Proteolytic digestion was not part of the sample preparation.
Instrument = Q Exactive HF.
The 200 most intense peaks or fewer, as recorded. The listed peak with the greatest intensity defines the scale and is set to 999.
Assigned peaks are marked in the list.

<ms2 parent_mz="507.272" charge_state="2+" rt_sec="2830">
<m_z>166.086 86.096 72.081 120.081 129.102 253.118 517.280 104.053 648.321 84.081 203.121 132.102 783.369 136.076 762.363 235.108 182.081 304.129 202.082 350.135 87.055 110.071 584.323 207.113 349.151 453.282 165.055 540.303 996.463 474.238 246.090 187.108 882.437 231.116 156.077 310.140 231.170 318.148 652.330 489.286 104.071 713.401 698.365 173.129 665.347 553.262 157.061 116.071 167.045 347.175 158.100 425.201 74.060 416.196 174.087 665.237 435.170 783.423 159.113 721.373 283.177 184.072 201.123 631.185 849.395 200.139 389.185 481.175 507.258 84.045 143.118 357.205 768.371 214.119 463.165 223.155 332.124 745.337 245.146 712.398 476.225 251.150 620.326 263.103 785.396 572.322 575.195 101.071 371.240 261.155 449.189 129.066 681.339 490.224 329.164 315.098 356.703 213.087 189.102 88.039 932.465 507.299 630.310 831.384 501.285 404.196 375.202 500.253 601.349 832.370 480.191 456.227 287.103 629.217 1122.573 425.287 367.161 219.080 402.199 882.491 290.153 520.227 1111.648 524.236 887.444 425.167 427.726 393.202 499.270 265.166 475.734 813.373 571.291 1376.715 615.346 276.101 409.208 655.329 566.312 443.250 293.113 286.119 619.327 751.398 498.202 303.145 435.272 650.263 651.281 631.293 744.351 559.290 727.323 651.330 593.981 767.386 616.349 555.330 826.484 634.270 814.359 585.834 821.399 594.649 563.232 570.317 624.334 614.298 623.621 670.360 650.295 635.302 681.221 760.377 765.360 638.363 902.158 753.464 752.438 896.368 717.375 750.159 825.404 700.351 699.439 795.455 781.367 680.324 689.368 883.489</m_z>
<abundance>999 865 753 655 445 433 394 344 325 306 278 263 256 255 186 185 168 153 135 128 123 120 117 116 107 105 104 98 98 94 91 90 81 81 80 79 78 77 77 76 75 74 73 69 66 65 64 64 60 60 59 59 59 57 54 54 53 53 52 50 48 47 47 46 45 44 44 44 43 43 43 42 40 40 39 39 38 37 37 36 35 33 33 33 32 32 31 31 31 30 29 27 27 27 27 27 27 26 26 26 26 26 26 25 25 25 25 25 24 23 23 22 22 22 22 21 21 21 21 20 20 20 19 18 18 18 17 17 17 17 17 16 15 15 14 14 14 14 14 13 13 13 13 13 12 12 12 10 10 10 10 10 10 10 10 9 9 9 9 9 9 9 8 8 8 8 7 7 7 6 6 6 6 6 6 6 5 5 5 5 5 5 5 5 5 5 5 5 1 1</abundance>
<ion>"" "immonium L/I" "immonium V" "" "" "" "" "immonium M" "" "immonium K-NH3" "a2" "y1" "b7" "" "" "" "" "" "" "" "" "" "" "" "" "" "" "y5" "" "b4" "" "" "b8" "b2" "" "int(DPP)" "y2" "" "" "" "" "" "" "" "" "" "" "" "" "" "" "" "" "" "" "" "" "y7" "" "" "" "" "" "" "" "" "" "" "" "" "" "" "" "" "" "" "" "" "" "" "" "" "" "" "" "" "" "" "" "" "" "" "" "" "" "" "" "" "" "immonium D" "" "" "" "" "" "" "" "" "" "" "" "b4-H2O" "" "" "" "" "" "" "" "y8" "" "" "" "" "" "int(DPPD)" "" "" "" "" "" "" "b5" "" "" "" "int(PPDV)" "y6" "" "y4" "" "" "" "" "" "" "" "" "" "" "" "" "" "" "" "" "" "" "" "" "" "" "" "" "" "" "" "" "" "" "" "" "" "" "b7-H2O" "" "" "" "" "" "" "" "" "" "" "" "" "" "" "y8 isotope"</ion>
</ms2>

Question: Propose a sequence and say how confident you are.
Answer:
* MVKDPPDVL, probable
Probable co-eluting peptide: KAM(+15.99)GIMNSF (2+, m/z 507.74): 166.086 -> y1, 200.139 -> b2, 253.118 -> y2, 347.175 -> b3, 367.161 -> y3, 404.196 -> b4, 498.202 -> y4, 517.280 -> b5, 648.321 -> b6, 762.363 -> b7, 849.395 -> b8